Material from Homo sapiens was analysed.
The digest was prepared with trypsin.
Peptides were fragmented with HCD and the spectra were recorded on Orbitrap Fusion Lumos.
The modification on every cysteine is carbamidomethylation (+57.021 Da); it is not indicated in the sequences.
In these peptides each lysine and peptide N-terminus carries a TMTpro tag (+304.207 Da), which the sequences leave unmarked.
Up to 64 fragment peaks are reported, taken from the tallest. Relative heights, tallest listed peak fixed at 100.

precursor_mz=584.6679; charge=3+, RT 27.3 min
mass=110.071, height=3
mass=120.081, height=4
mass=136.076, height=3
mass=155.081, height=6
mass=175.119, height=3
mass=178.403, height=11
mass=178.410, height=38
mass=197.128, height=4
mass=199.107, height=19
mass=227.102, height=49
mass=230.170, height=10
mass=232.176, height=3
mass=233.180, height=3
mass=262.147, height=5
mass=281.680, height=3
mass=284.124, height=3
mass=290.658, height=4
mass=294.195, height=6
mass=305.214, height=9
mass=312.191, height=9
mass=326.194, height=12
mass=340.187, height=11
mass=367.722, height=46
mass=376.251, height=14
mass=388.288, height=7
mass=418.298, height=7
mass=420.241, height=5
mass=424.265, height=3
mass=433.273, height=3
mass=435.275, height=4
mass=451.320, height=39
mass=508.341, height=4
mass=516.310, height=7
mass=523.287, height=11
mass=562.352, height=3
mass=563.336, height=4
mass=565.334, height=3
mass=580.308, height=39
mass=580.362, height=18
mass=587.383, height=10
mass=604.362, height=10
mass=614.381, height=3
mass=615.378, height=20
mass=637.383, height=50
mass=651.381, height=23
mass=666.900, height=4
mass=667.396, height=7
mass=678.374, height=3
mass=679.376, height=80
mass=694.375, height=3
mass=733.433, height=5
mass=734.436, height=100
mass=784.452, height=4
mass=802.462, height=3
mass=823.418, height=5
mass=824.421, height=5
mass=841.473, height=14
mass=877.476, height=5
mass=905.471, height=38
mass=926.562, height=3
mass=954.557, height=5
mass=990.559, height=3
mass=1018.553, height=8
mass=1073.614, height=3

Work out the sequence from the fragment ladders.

Precursor: m/z 584.6679; charge: 3+; neutral mass: 1750.982 Da.

y ladder from the C-terminus, baseline water + proton = 19.018:
y1 451.320: +432.302 = K(+304.21)
y2 580.362: +129.042 = E
y3 637.383: +57.021 = G
y4 734.436: +97.053 = P
y ion 1073.614: +339.178 = an unresolved gap
From the end of the y ladder to the whole peptide (MH+): 678.38 = an unresolved gap

b series from the N-terminal end, starting value H+ (1.007):
b1 376.251: +375.244 = A with the terminal +304.21
b2 523.287: +147.036 = M(+15.99)
b3 580.308: +57.021 = G
b4 679.376: +99.068 = V
b6 905.471: +226.095 = perhaps E + P (order unknown)
b7 1018.553: +113.082 = L/I

So far the sequence reads AM(ox)GV<226.095>LPGEK, with masses in place of the unread parts. L stands for leucine or isoleucine, which have the same mass.

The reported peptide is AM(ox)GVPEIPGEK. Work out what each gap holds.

Gap 226.095 -> PE (226.095)
Total: 1750.978 Da calculated, 1750.982 Da from the precursor.

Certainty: confident, 99%
Peak identities:
155.081,internal PG
197.128,internal VP
199.107,internal PE-CO
227.102,internal PE
281.680,y2-H2O++
284.124,internal PGE
305.214,intact tag
340.187,internal PEI
367.722,y4++
376.251,b1
424.265,y5++
451.320,y1
516.310,b3-CH4SO
523.287,b2
562.352,y2-H2O
563.336,y2-NH3
580.308,b3
580.362,y2
615.378,b4-CH4SO
637.383,y3
651.381,a4
679.376,b4
734.436,y4
841.473,b6-CH4SO
877.476,a6
905.471,b6
954.557,b7-CH4SO
990.559,a7
1018.553,b7
1073.614,y7